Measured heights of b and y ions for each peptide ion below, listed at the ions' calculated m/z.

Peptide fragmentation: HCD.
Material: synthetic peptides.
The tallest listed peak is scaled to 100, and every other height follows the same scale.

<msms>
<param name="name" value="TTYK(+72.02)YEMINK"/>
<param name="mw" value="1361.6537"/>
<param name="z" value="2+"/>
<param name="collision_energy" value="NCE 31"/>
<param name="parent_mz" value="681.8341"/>
<mz>147.113 203.103 261.156 366.166 374.240 495.218 499.255 505.280 566.282 580.786 634.323 729.345 797.386 858.388 989.428 997.502 1160.566 1261.613</mz>
<intensity>25 49 65 6 27 1 7 27 13 16 35 3 100 3 1 57 41 2</intensity>
<annotation>"y1" "b2" "y2" "b3" "y3" "b7(2+)" "y7(2+)" "y4" "b4" "y8(2+)" "y5" "b5" "y6" "b6" "b7" "y7" "y8" "y9"</annotation>
</msms>

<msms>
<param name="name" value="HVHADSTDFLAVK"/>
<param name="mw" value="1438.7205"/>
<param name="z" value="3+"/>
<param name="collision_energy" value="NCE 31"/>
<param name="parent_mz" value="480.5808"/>
<mz>147.113 159.113 187.600 223.119 237.135 246.181 280.632 317.218 324.148 374.194 430.302 432.186 505.720 562.262 577.371 602.304 647.290 651.838 692.398 793.445 863.364 880.477 995.504 1010.433</mz>
<intensity>86 5 41 24 16 26 100 18 28 9 21 26 29 5 17 18 6 2 25 2 31 10 1 6</intensity>
<annotation>"y1" "y3(2+)" "b3(2+)" "b4(2+)" "b2" "y2" "b5(2+)" "y3" "b6(2+)" "b3" "y4" "b8(2+)" "b9(2+)" "b10(2+)" "y5" "y11(2+)" "b6" "y12(2+)" "y6" "y7" "b8" "y8" "y9" "b9"</annotation>
</msms>

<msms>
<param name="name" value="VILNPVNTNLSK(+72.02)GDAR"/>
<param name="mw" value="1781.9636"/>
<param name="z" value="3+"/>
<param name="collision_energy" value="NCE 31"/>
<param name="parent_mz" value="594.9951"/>
<mz>175.119 181.095 213.160 246.156 326.244 353.180 361.183 409.722 418.204 440.287 537.340 574.289 618.321 672.349 705.353 729.371 818.437 932.480 965.541 1033.527 1147.570</mz>
<intensity>1 1 100 2 22 1 1 1 1 1 1 1 2 1 1 1 1 1 1 1 1</intensity>
<annotation>"y1" "y3(2+)" "b2" "y2" "b3" "y6(2+)" "y3" "y7(2+)" "y4" "b4" "b5" "y10(2+)" "y5" "y12(2+)" "y6" "y13(2+)" "y7" "y8" "b9" "y9" "y10"</annotation>
</msms>

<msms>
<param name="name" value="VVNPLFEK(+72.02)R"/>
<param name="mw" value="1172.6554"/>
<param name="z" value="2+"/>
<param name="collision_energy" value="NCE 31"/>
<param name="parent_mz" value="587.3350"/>
<mz>175.119 199.144 313.187 326.177 375.235 382.719 410.240 431.245 488.267 500.279 504.278 523.324 651.346 670.392 764.430 799.435 861.483 975.526 1074.594</mz>
<intensity>23 60 18 3 14 2 5 39 10 4 14 2 42 1 15 1 100 47 2</intensity>
<annotation>"y1" "b2" "b3" "y4(2+)" "y2" "y5(2+)" "b4" "y6(2+)" "y7(2+)" "b8(2+)" "y3" "b5" "y4" "b6" "y5" "b7" "y6" "y7" "y8"</annotation>
</msms>